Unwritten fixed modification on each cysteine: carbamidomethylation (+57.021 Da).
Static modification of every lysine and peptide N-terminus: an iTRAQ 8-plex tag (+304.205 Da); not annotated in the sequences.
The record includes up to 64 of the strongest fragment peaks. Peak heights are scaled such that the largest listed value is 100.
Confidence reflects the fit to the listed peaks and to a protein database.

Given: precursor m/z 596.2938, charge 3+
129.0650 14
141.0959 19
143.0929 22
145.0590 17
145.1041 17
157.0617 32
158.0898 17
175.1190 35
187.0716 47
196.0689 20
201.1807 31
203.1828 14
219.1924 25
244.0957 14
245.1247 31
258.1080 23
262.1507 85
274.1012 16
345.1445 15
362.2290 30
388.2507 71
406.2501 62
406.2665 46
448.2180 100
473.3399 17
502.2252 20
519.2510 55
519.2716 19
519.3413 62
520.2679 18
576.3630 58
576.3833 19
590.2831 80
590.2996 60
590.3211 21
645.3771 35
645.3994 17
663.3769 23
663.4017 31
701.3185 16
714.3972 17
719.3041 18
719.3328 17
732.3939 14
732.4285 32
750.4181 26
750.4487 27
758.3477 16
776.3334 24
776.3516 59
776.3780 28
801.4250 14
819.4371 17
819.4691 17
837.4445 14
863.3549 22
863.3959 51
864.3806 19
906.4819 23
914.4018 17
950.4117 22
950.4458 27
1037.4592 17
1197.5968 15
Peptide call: TLGSSSSSGEAAGESR
Reliability: 0.99
Alternative assignments: n/a
Modifications: only the fixed ones | Molecular formula: C63[13C]7H119N22[15N]O31 | Precursor error: -2.9 ppm | Bond coverage: 14 of 15 | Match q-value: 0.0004 | Neutral mass: 1785.860 Da
Ion assignments:
m/z 129.0650: int AG
m/z 145.0590: int GS
m/z 158.0898: y(1)-NH3
m/z 175.1190: y(1)
m/z 187.0716: int GE
m/z 245.1247: y(2)-NH3
m/z 258.1080: int GEA
m/z 262.1507: y(2)
m/z 274.1012: int SGE
m/z 406.2665: b(1)
m/z 448.2180: y(4)
m/z 502.2252: y(5)-NH3
m/z 519.2510: y(5)
m/z 519.3413: b(2)
m/z 576.3630: b(3)
m/z 590.2831: y(6)
m/z 590.2996: p-H2O+++
m/z 645.3771: b(4)-H2O
m/z 663.4017: b(4)
m/z 701.3185: y(7)-H2O
m/z 719.3328: y(7)
m/z 732.4285: b(5)-H2O
m/z 750.4181: b(5)
m/z 758.3477: y(8)-H2O
m/z 776.3516: y(8)
m/z 819.4371: b(6)-H2O
m/z 863.3959: y(9)
m/z 906.4819: b(7)-H2O
m/z 950.4117: y(10)
m/z 1037.4592: y(11)
m/z 1197.5968: b(10)

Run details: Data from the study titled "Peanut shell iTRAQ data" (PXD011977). organism=Arachis hypogaea. Sample conditions: run type: fraction series; material: shell; extract: high-pH reversed-phase peptide fraction; itraq channels: mixed treatment conditions. Protease: trypsin. Spectrometer: TripleTOF 5600.